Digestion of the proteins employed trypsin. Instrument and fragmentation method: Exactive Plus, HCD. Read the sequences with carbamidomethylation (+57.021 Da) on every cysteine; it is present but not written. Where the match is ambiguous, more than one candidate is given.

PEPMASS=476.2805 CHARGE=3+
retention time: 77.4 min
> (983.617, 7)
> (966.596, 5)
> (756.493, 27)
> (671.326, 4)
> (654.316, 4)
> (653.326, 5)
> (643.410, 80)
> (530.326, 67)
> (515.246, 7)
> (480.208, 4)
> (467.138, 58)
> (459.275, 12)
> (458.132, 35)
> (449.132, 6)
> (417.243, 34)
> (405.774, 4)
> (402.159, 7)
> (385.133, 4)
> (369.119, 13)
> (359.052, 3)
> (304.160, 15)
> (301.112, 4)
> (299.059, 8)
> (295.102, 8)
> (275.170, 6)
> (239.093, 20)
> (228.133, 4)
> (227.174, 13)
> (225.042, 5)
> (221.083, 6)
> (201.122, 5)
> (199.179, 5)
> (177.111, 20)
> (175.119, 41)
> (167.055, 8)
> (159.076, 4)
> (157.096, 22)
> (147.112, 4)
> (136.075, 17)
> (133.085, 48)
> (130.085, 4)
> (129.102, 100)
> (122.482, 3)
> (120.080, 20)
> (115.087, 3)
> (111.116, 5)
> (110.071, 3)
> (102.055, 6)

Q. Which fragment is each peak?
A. {"129.102": "a2", "643.410": "y5", "530.326": "y4", "175.119": "y1", "417.243": "y3", "756.493": "y6", "157.096": "b2", "304.160": "y2", "227.174": "internal LL", "983.617": "y8", "402.159": "internal TGEN", "102.055": "E immonium", "201.122": "internal VT", "199.179": "internal LL-28", "653.326": "b7-18", "966.596": "y8-17", "228.133": "internal NL", "671.326": "b7", "301.112": "internal GEN", "159.076": "internal TG"}

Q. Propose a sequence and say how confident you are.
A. GVTGENLLILLER [firm]